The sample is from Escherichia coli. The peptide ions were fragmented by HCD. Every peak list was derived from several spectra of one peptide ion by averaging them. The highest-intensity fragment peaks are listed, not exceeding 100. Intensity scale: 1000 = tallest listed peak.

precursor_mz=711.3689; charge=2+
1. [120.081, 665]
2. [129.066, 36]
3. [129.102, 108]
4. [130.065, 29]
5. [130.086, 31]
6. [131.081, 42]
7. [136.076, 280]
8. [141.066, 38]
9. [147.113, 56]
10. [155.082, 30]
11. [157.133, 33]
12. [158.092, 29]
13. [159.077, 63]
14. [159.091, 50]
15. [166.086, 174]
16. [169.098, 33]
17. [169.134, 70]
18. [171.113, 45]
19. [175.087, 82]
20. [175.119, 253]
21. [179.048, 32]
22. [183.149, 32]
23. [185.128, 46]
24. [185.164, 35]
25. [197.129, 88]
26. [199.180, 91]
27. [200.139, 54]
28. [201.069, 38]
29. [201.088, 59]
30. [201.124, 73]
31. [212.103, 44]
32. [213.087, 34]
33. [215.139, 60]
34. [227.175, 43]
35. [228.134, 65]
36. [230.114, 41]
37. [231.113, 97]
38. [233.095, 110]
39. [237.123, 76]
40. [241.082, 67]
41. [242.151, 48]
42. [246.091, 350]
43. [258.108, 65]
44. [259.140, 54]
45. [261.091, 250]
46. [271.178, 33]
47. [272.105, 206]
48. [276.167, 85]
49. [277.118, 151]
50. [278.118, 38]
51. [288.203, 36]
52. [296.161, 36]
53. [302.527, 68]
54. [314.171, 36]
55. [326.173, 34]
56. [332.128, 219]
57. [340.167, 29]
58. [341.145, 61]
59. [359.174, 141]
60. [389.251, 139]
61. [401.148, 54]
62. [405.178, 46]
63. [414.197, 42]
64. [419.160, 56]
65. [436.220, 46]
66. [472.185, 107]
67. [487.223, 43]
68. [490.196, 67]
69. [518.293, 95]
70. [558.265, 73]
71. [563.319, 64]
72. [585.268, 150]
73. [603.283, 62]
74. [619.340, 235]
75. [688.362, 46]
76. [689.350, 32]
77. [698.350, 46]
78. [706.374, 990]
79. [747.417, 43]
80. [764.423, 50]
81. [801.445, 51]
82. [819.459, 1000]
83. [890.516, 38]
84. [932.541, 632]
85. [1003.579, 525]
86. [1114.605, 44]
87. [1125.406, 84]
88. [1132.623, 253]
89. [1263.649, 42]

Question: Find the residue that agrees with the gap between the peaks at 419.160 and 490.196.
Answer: The separation is 71.036, consistent with alanine (A) at residue mass 71.037.

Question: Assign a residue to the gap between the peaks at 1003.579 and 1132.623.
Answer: Between the peaks lies a gap of 129.044, matching glutamate (E), for which the residue mass is 129.043.

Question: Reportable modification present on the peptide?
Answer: Nope.

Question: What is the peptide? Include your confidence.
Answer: GTMEALLSTEITR
Chance of being right: 0.99
Alternatives: none found

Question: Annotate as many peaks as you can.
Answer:
- y_7, 819.459
- y_6, 706.374
- y_8, 932.541
- y_9, 1003.579
- y_1, 175.119
- y_10, 1132.623
- int(ME), 261.091
- y_5, 619.340
- int(MEA), 332.128
- b_3-H2O, 272.105
- b_6-H2O, 585.268
- y_3, 389.251
- int(TM), 233.095
- b_5-H2O, 472.185
- y_4, 518.293
- int(LL-CO), 199.180
- int(IT-H2O), 197.129
- y_2, 276.167
- int(LS), 201.124
- b_5, 490.196
- b_2, 159.077
- b_6, 603.283
- int(IT), 215.139
- int(EA), 201.088
- b_4, 419.160
- b_4-H2O, 401.148
- y_2-NH3, 259.140
- y_7-H2O, 801.445
- int(AL), 185.128
- y_6-H2O, 688.362
- b_7-H2O, 698.350
- y_10-H2O, 1114.605
- int(LL), 227.175
- a_2, 131.081
- b_2-H2O, 141.066
- int(EAL), 314.171
- int(EAL-H2O), 296.161
- int(AL-CO), 157.133
- y_6-NH3, 689.350
- y_1-NH3, 158.092

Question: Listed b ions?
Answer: b2, b4, b5 and b6.

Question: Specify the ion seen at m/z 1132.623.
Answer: At m/z 1132.623 the ion is y_10, which denotes the last 10 residues (EALLSTEITR), charge 1+.

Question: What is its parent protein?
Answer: Probable multidrug ABC transporter permease YbhS (ybhS, P0AFQ2), residues 211 to 223.